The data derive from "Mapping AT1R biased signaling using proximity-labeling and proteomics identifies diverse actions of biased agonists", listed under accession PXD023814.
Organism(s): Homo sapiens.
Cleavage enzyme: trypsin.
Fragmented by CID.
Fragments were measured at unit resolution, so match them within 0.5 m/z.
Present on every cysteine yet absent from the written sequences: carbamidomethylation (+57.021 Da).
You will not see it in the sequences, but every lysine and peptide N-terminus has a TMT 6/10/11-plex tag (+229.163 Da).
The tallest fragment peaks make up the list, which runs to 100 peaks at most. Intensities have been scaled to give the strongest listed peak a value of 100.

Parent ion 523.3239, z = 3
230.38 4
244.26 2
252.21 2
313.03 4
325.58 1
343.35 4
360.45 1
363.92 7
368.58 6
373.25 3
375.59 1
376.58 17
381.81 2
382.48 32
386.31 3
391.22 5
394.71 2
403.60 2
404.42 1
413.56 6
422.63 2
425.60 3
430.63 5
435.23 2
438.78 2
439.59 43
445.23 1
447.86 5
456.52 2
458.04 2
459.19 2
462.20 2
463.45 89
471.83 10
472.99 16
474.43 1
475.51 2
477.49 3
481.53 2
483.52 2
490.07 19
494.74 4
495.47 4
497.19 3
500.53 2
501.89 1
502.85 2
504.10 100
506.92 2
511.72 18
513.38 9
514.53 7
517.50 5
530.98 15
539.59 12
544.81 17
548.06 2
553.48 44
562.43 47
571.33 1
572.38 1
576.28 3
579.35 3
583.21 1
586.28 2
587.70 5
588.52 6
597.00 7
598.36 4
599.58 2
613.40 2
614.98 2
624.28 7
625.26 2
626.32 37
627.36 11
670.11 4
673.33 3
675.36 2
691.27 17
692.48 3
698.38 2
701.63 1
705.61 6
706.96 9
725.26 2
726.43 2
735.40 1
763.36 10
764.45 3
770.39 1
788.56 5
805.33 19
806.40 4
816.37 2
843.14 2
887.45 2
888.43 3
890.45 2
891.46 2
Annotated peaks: 343.35 (b1); 382.48 (b5++); 439.59 (b6++); 463.45 (y2); 471.83 (y6++); 504.10 (b7++); 513.38 (b3); 544.81 (b8-NH3++ or b8-H2O++); 553.48 (b8++); 562.43 (y3); 626.32 (b4); 627.36 (b4 M+1); 673.33 (y4-H2O); 691.27 (y4); 763.36 (b5); 764.45 (b5 M+1); 805.33 (y5); 806.40 (y5 M+1)
Sequences that fit:
1) ILGIHNEVSK [0.99]
Mods: only the fixed ones; Share of listed intensity explained: 61%; Bond coverage: 7 of 9; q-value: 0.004; Protein match: Alpha-actinin-1 (ACTN1, P12814); Position in protein: 568-577; Neutral mass: 1566.950 Da; Cleavage: one end was not made by the enzyme